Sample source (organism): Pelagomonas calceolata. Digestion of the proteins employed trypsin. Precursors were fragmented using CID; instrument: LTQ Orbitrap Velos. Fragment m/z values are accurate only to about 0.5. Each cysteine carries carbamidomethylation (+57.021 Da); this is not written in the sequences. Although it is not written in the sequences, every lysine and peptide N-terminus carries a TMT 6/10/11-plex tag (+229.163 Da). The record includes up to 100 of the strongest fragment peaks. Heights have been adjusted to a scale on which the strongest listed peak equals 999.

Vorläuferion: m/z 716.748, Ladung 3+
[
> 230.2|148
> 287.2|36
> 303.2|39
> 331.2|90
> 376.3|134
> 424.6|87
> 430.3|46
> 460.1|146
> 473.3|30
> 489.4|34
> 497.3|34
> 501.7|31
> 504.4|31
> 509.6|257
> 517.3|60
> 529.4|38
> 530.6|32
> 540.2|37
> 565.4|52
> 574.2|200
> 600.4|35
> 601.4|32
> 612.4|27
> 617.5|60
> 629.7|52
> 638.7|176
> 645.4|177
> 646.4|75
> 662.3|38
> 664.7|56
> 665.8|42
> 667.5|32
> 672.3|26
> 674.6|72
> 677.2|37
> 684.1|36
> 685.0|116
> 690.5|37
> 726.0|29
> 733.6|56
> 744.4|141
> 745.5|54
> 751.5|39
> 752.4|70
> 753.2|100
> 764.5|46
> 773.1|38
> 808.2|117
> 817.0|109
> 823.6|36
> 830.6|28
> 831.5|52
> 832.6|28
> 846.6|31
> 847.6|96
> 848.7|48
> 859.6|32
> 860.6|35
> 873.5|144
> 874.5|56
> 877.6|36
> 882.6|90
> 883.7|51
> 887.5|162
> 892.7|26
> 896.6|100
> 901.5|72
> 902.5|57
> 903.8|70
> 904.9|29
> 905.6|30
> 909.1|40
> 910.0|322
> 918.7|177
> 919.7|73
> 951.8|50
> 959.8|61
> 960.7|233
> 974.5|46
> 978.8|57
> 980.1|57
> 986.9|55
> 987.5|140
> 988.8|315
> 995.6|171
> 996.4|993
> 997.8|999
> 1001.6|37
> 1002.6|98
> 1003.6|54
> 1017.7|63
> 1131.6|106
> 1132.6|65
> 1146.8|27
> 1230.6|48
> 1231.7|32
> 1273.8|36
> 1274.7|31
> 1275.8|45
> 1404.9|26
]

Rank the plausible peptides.
* TWQVEEEVANKK, confident, 99%

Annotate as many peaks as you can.
* 509.6 = y5 2+
* 574.2 = y6 2+
* 918.7 = y4
* 645.4 = b3
* 638.7 = y7 2+
* 460.1 = y4 2+
* 873.5 = b5
* 744.4 = b4
* 376.3 = y1
* 1131.6 = b7
* 1002.6 = b6
* 847.6 = y3
* 331.2 = b1
* 424.6 = y3 2+
* 646.4 = b3 isotope
* 919.7 = y4 isotope
* 752.4 = y9 2+
* 1132.6 = b7 isotope
* 1017.7 = y5
* 517.3 = b2
* 617.5 = a3
* 733.6 = y2
* 874.5 = b5 isotope
* 745.5 = b4 isotope
* 1003.6 = b6 isotope
* 848.7 = y3 isotope
* 1230.6 = b8
* 1275.8 = y7
* 489.4 = a2
* 1231.7 = b8 isotope
* 830.6 = y3-NH3
* 1146.8 = y6
* 1404.9 = y8

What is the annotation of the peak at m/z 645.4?
The peak at m/z 645.4 is b3: the first 3 residues (TWQ), charge 1+.

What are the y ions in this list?
y1, y2, y3, y4, y5, y6, y7, y8 and y9.

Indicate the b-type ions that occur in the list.
b1, b2, b3, b4, b5, b6, b7 and b8.

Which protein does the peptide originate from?
Oxygen-evolving enhancer protein (PCAL00307_LOCUS11208, A0A7S3ZVY1), residues 125 to 136 (other genes whose proteins hold it: 2).